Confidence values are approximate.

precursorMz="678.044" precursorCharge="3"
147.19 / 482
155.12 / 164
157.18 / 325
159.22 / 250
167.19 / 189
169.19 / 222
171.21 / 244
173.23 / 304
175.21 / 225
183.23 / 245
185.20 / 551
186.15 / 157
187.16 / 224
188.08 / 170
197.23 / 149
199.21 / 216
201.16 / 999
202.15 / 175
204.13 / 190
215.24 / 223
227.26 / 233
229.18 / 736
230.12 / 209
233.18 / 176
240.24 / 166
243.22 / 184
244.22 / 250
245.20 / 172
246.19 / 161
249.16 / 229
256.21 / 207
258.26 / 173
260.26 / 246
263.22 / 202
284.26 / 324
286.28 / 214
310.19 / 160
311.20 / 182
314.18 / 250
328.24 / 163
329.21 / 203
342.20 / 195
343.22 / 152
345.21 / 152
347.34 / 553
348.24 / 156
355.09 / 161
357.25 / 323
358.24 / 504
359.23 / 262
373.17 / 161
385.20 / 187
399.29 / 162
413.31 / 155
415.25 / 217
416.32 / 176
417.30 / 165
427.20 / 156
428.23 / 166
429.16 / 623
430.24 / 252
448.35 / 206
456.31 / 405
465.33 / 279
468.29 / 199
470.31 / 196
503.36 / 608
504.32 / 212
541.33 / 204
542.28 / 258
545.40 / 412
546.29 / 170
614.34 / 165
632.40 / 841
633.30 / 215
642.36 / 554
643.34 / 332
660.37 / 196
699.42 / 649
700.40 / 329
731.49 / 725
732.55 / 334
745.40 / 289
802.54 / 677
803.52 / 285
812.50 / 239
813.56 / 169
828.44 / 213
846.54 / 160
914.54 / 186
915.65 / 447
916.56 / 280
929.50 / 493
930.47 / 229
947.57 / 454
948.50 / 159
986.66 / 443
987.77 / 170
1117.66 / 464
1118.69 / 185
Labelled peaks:
| m/z | ion |
|---|---|
| 147.19 | y1 +K |
| 260.26 | y2 +L |
| 347.34 | y3 +S |
| 503.36 | y5 +GV |
| 731.49 | y7 +VE |
| 802.54 | y8 +A |
| 915.65 | y9 +I |
| 986.66 | y10 +A |
| 258.26 | b2 +KE |
| 745.40 | b7 |
| 846.54 | b8 +T |
| 947.57 | b9 +T |
| 1117.66 | b11 +VA |
| 243.22 | y2-17 |
| 240.24 | b2-18 |
| 342.20 | b3-17 |
| 399.29 | b4-17 |
| 929.50 | b9-18 |
| 614.34 | b6-18 or y6-18 |
| 632.40 | y6 or b6 |
| 504.32 | y5 iso1 |
| 732.55 | y7 iso1 |
| 803.52 | y8 iso1 |
| 916.56 | y9 iso1 |
| 948.50 | b9 iso1 |
| 987.77 | y10 iso1 |
| 1118.69 | b11 iso1 |
Ranked matches:
#1 KETGTDLTTVAIAVEGVSLK - 99%
Modifications: none; Chemical formula: C88H154N22O32; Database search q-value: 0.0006; Protein: Cytochrome b-c1 complex subunit 2, mitochondrial (552671, A0A7M7R8Q3); Organism: Apis mellifera; Precursor neutral mass: 2031.110 Da; Residues whose order the peaks leave open: K1-E2, T3-L7, V14-E15, G16-V17

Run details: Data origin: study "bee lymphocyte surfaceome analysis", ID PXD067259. The biological source of the sample is Apis mellifera. Sample conditions: material: hemocytes; extract: cell-surface tryptic shaving peptides. The sample was digested using trypsin. Acquisition details: instrument Orbitrap Exploris 240, fragmentation HCD. Fragment masses are of low resolution, good to about 0.5 m/z.